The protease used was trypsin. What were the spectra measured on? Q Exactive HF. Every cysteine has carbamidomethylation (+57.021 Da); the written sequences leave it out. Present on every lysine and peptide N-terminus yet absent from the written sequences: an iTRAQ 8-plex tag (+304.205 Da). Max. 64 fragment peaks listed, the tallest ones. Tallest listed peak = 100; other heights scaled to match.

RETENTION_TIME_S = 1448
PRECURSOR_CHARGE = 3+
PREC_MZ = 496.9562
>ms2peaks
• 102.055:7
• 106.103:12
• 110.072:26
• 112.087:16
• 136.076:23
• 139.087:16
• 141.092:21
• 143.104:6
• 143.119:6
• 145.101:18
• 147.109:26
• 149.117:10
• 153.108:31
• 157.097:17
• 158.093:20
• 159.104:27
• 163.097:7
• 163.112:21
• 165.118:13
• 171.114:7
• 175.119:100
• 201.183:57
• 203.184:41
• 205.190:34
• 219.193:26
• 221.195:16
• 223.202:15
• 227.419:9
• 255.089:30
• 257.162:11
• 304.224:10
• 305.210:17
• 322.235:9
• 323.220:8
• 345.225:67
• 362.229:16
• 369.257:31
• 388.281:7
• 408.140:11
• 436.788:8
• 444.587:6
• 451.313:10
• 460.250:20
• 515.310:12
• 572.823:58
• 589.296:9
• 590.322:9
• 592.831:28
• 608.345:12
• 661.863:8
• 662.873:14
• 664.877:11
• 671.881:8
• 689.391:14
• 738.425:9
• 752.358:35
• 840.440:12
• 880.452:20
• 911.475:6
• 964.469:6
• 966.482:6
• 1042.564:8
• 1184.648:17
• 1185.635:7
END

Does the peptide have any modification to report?
Negative.

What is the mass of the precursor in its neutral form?
Applying (m/z − 1.00728) × 3 yields 1487.847 Da.

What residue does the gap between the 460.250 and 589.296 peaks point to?
The gap comes to 129.046. The residue that fits is glutamate (E), residue mass 129.043.

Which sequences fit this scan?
{"KYEDAVR": "99%"}

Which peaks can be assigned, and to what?
175.12 [y1] | 345.23 [y3] | 572.82 [b4++] | 752.36 [y6] | 369.26 [b1++] | 136.08 [immonium Y] | 158.09 [y1-NH3] | 460.25 [y4] | 112.09 [immonium R-NH3] | 515.31 [b3++] | 608.35 [b5++] | 408.14 [internal-YED] | 257.16 [y2-NH3] | 589.30 [y5] | 102.06 [immonium E]

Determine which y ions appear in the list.
y1, y3, y4, y5 and y6.